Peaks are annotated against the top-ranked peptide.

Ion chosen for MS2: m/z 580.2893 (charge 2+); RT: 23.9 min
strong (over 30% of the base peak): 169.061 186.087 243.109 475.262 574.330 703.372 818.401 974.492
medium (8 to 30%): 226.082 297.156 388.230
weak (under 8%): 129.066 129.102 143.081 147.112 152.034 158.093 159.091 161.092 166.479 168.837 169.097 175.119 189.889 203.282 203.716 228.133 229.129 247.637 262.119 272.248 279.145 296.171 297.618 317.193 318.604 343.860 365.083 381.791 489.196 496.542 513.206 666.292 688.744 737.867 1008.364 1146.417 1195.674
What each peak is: y1 (175.12); y3 (317.19); y4 (388.23); y5 (475.26); y6 (574.33); y7 (703.37); y8 (818.40); y10 (974.49); b2 (186.09); b3 (243.11); y2-NH3 (229.13); b2-NH3 (169.06); b3-NH3 (226.08); a2 (158.09); internal AA (143.08)
Best hit: GQGVDEVSAAAR (0.99)
PTMs: none; Formula: C46H78N16O19; Calculated mass: 1158.5629 Da; Error: +1.0 ppm; Intensity explained: 74%; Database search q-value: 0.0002; Protein's organism: Candidatus Thiodictyon; Order not fixed by the main ion series: G1-Q2

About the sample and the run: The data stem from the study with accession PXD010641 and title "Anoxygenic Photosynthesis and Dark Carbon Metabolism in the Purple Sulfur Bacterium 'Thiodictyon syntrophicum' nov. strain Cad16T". Sampled organism(s): Candidatus Thiodictyon syntrophicum str. Cad16. Purple sulfur bacterium str. Cad16T cultures were incubated in dialysis bags in the Lake Cadagno chemocline for three months. Samples were taken during day (light) and night (dark) to compare the proteome by label-free quantitative proteomics. Experimental condition: strain: Cad16T; genome: GCA_002813775.1; material: cells from in situ dialysis bag culture; medium: autotrophic Pfennig's medium II; setting: Lake Cadagno chemocline, in situ. Digested with trypsin. The mass spectrometer used was Q Exactive, with HCD as the fragmentation method.